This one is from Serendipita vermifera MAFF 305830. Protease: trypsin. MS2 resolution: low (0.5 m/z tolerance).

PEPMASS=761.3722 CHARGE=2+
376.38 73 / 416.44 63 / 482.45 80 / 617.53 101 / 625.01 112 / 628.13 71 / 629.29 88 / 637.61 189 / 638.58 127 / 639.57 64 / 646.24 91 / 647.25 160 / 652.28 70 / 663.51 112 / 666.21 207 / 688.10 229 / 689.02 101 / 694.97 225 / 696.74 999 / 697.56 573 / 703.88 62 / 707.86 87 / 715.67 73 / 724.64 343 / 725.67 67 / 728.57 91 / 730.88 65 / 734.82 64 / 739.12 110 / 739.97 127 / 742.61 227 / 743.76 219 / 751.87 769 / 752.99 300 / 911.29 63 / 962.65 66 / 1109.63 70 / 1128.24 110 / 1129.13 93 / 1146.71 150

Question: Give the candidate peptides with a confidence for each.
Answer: DIAITNC[Carbamidomethyl]ASSLKND
Assignment confidence: 0.99
Other possibilities: none

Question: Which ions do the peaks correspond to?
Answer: y3 = 376.38; y6 = 663.51; y10 = 1109.63; y12²⁺ = 647.25; y13²⁺ = 703.88; b6 = 628.13; b11 = 1146.71; y6-NH3 = 646.24; b13²⁺ or y13-H2O²⁺ = 694.97; p-H2O²⁺ = 751.87